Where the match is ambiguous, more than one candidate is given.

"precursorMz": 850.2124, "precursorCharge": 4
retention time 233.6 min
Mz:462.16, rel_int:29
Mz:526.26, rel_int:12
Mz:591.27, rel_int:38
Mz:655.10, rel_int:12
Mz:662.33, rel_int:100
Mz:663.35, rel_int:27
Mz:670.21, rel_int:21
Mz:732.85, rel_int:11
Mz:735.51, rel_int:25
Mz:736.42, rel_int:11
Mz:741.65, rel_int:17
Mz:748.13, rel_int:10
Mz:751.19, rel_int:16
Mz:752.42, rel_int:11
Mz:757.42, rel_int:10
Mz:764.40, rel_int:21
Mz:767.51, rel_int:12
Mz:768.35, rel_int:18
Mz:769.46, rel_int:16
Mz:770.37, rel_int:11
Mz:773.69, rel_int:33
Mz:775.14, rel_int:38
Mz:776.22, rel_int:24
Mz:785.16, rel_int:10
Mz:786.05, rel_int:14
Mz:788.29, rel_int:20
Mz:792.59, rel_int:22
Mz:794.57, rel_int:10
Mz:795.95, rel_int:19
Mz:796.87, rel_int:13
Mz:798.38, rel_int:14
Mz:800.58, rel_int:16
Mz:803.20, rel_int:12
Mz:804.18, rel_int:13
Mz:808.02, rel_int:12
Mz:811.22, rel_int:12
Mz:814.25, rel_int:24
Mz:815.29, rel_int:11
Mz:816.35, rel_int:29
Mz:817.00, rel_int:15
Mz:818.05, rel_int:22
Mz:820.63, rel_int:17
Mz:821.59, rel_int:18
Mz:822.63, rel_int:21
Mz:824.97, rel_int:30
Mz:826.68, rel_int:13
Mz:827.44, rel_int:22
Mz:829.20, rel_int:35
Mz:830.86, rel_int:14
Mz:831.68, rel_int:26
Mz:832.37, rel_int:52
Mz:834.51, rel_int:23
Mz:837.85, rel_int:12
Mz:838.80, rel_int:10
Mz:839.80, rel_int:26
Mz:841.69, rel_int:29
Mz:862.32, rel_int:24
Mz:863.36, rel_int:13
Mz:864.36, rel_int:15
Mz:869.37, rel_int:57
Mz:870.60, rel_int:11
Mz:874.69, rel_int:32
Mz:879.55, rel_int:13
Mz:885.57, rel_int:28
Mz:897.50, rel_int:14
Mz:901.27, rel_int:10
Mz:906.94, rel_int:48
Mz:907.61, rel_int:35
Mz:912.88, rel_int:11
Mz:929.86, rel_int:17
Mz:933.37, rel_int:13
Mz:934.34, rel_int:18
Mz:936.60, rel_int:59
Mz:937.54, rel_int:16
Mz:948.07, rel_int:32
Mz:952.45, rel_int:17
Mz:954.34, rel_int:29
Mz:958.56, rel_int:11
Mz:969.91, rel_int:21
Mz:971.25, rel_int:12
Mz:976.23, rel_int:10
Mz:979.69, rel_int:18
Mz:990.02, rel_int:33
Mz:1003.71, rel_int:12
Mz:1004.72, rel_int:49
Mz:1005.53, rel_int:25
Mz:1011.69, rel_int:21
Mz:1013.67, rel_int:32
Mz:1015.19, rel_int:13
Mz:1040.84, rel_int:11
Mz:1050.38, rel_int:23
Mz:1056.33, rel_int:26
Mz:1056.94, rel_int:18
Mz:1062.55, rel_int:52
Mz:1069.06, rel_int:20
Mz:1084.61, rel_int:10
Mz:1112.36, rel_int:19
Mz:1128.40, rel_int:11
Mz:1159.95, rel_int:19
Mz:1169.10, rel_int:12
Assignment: NVQALEIELQSQLALK(tmt)QSLEASLAETEGR - almost certain
Elemental formula: C143[13C]4H250N39[15N]O51
Precursor error: -2.9 ppm
Cleavages seen: 12 of 28
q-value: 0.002
Protein match: Keratin, type I cytoskeletal 10 (KRT10, P13645)
Residues: 371-399
Stretches of unproven order: N1-L5, E6-I7, L9-L15, Q17-S18, S22-L23, T26-R29
Peak annotations:
* 662.33 = y(6)
* 1062.55 = y(10)
* 1004.72 = b(16)^2+
* 591.27 = y(5)
* 874.69 = y(14)^2+
* 462.16 = y(4)
* 663.35 = y(6) M+1
* 862.32 = y(8)
* 1112.36 = b(18)^2+
* 768.35 = b(7)
* 897.50 = b(8)
* 863.36 = y(8) M+1
* 933.37 = y(9)
* 526.26 = b(5)
* 757.42 = y(7)-18

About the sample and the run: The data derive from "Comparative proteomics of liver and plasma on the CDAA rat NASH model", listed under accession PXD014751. The sample was prepared from Rattus norvegicus. The sample: strain: Han Wistar (RjHan:WI); time: 12 weeks on diet; diet: CDAA and CSAA animals mixed in one TMT plex. Peptides were generated by digestion with trypsin. The measurements used Orbitrap Fusion Lumos as the mass spectrometer and CID for fragmentation. Fragment tolerance: 0.5 m/z.